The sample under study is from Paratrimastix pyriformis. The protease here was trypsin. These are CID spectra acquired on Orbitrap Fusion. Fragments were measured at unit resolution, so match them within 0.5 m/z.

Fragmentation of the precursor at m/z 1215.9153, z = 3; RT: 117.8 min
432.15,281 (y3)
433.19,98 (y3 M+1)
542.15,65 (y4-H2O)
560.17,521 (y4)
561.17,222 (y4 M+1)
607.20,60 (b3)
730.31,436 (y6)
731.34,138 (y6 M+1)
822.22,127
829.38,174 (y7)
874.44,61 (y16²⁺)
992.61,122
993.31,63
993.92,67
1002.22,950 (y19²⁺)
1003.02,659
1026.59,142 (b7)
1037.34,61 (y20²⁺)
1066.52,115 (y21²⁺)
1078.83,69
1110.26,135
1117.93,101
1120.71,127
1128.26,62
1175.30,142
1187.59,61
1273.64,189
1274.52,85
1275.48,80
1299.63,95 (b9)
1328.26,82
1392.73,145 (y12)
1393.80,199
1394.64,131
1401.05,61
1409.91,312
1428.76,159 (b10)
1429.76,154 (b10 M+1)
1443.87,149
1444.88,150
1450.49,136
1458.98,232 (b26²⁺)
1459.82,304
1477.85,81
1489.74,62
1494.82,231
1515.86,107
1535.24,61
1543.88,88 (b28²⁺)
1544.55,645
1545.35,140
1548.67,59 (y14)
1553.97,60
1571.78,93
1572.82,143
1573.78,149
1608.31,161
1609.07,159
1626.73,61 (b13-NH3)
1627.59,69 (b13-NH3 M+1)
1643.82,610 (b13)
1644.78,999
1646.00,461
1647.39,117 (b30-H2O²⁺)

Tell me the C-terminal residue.
It is arginine (R).

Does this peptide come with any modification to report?
Yes, it carries a TMT 6/10/11-plex tag on the N-terminus, carbamidomethylation on C8 and carbamidomethylation on C31.

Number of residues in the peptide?
Residues: 32.

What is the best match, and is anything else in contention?
(tmt)-DVYTNGFC(cam)LESGAPGTAQGVGSQQYVAVQPC(cam)R
How sure: 99%